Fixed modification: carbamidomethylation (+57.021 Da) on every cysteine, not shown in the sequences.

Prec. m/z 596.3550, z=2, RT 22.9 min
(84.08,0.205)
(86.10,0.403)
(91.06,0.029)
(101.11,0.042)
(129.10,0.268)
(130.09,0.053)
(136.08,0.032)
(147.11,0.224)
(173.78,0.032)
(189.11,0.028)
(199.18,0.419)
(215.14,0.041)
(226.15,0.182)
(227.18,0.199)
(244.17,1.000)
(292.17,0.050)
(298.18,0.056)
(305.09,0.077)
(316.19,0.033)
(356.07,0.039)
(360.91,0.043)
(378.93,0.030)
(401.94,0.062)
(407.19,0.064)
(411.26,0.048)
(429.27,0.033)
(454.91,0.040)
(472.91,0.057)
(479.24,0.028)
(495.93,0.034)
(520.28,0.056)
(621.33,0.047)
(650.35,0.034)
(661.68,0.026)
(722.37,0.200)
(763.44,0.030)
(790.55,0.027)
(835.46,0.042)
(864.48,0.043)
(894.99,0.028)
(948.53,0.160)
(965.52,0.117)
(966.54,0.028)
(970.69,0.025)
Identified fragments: 84.08 -> imm(K-17), 86.10 -> imm(L/I), 101.11 -> imm(K), 129.10 -> y1-18, 130.09 -> y1-17, 136.08 -> imm(Y), 147.11 -> y1, 199.18 -> a2, 215.14 -> internal LT, 226.15 -> y2-18, 227.18 -> b2, 244.17 -> y2, 292.17 -> internal YK, 298.18 -> internal LTT-18, 316.19 -> internal LTT, 407.19 -> internal YKD, 411.26 -> b4-18, 429.27 -> b4, 520.28 -> internal LYKD, 650.35 -> y5, 763.44 -> y6, 864.48 -> y7, 948.53 -> b8, 965.52 -> y8
Leading candidate: LLTTLYKDPK (99%)
Formula: C56H94N12O16 | Error: +3.7 ppm | Bonds covered: 6 of 9 | Source protein: Isoleucine--tRNA ligase, cytoplasmic (SMACR_07812, A0A8S8ZH26) | Protein positions: 256-265 | Protein's organism: Sordaria macrospora

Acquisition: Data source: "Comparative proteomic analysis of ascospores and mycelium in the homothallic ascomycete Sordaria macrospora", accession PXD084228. Origin (species): Sordaria macrospora. The sample: genotype: wild type; medium: SWG medium. Protease used: trypsin. MS/MS on Q Exactive HF, fragmentation by HCD.